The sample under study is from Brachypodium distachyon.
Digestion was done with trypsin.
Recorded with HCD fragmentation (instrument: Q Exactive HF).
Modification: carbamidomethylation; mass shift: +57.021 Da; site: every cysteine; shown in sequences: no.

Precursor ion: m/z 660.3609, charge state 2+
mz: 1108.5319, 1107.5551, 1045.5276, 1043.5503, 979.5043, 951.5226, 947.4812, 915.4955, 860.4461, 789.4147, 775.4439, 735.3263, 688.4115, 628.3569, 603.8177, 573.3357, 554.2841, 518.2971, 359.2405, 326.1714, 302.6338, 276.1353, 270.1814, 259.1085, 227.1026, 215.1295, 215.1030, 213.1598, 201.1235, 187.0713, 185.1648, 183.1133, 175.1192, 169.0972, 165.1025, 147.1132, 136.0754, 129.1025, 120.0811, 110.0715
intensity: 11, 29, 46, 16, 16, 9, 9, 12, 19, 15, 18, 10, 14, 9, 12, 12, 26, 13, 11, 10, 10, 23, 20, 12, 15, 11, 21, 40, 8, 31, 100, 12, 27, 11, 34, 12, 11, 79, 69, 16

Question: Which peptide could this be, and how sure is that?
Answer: IVGAGM[Oxidation]SGISAGKR
Estimated probability: 0.99

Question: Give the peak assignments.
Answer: a2 at 185.16 | b2 at 213.16 | y12 at 1107.56 | y1 at 175.12 | y12++ at 554.28 | b3 at 270.18 | y8 at 775.44 | y10 at 979.50 | y7 at 688.41 | y13++ at 603.82 | precursor-CH4SO++ at 628.36

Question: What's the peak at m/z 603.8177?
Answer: That's y13++ at m/z 603.8177, in other words the last 13 residues (VGAGMSGISAGKR), charge 2+.

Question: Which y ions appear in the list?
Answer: y1, y7, y8, y10, y12 and y13.